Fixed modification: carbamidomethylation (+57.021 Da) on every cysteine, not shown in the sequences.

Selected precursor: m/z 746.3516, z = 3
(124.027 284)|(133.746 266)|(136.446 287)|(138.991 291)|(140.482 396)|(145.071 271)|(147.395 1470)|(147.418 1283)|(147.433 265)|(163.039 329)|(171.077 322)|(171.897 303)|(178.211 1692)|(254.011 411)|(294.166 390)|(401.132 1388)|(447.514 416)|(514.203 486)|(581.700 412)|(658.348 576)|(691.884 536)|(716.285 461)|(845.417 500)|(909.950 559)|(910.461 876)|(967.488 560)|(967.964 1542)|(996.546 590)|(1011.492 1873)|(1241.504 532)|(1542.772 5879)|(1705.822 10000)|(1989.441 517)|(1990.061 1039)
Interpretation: ESSDLYCTREPQLAFHQR
Conf.: 0.55
Next best: ESSDIYCTREPQLAFHQR (0.35)
Neutral mass: 2236.033 Da
What each peak is (top candidate): 658.348 (y_5); 996.546 (y_8); 691.884 (y_11++); 1542.772 (y_12); 1705.822 (y_13); 909.950 (y_14++); 967.488 (y_15++); 1241.504 (b_10); 967.964 (b_16++); 401.132 (b_4-H2O)

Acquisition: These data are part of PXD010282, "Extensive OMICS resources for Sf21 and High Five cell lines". Organisms in this study: Spodoptera frugiperda and Trichoplusia ni. Recorded for this sample: strain: High Five; material: cells; extract: tryptic peptides, high pH reversed-phase prefractionated; method: MaxQuant Andromeda peak list, HCD FTMS. Protein cleavage by trypsin. Processing: isotope clusters collapsed and converted to charge 1; other peaks left as measured.